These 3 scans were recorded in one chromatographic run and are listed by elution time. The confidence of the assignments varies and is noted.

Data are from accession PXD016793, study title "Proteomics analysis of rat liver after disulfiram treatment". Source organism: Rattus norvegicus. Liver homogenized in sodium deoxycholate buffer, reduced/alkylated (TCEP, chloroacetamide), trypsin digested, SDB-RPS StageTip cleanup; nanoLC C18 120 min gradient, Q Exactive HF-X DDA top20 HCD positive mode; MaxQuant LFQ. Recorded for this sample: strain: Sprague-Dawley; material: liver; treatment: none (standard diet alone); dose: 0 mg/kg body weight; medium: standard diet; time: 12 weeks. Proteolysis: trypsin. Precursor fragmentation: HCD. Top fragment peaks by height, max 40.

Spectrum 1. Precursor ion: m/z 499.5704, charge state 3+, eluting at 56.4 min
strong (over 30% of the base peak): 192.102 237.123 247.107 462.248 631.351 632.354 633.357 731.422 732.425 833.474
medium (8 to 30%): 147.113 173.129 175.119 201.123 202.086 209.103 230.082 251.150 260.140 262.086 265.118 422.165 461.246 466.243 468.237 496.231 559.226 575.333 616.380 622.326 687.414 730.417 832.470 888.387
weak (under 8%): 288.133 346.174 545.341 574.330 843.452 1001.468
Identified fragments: {"147.113": "y1", "260.140": "a3", "288.133": "b3", "422.165": "y3", "468.237": "a5", "496.231": "b5", "559.226": "y4", "888.387": "y7", "1001.468": "y8"}
Assignment: GT[Dehydrated]FAHLSELHC[Carbamidomethyl]DK (doubtful, 35%)

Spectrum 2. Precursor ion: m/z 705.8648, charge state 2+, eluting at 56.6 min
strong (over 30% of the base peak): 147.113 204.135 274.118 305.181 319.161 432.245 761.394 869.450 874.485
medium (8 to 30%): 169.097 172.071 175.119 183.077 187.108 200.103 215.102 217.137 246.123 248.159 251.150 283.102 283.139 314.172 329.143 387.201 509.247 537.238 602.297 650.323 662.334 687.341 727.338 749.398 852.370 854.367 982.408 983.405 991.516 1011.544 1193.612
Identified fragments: {"147.113": "y1", "183.077": "b2-NH3", "200.103": "b2", "248.159": "y2", "305.181": "y3", "329.143": "b3", "509.247": "a5", "537.238": "b5", "650.323": "b6", "662.334": "y6", "749.398": "b7", "761.394": "y7", "874.485": "y8", "991.516": "b9", "1011.544": "y9", "1193.612": "y11-H2O"}
Assignment: AQT[Formyl]AHIVLEDGTK (fairly confident, 85%)
Formula: C60H99N17O22
Intensity explained: 31%
Residues whose order the peaks leave open: A1-Q2, L8-E9

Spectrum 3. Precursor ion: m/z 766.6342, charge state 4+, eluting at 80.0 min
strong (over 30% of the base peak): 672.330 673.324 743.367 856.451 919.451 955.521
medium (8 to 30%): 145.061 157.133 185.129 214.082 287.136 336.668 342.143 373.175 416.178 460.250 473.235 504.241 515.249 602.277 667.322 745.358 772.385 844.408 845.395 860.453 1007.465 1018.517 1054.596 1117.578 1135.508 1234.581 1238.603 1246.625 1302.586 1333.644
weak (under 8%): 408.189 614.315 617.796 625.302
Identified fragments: {"157.133": "a2", "185.129": "b2", "373.175": "b6 2+", "408.189": "y3", "504.241": "b8 2+", "625.302": "b10 2+", "772.385": "y14 2+", "844.408": "b7", "845.395": "y8", "1007.465": "b8", "1238.603": "y12-CH4SO", "1302.586": "y12"}
Assignment: ALNDH[Carbamidomethyl]HVYLEGTLLKPNM[Oxidation]VTAGHAC[Carbamidomethyl]TK (doubtful, 20%); else ALNDHH[Carbamidomethyl]VYLEGTLLKPNM[Oxidation]VTAGHAC[Carbamidomethyl]TK (doubtful, 20%)